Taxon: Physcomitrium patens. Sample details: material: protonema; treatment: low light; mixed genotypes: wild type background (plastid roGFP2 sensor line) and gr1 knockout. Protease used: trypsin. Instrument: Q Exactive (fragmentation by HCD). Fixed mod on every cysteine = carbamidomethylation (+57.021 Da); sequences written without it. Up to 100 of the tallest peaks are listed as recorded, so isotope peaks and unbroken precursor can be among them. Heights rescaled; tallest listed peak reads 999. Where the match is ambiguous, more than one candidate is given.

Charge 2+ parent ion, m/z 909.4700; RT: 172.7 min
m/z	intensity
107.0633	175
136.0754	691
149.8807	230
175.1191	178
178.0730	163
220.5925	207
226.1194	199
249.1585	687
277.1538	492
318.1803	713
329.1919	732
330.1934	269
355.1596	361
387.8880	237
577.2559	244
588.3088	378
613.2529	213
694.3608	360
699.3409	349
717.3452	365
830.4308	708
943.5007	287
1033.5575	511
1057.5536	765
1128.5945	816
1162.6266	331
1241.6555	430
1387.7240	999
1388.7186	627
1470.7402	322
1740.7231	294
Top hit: LYANDLANLIESATPGR, probability 99%
PTMs: none | Elemental formula: C79H128N22O27 | Monoisotopic mass: 1816.9319 Da | Precursor error: -3.6 ppm | Explained intensity: 58% | From protein: alanine--glyoxylate transaminase (LOC112287430, A9RWB7) | Organism: Physcomitrium patens | Order not fixed by the main ion series: L1-Y2, N4-D5, S12-T14, P15-G16
Assigned peaks: Imm-Y at 136.08 | y1 at 175.12 | a2 at 249.16 | b2 at 277.15 | y3 at 329.19 | y3 isotope at 330.19 | b5 at 577.26 | y6 at 588.31 | y7-H2O at 699.34 | y7 at 717.35 | y8 at 830.43 | y9 at 943.50 | y10 at 1057.55 | y11 at 1128.59 | y12 at 1241.66 | y14 at 1470.74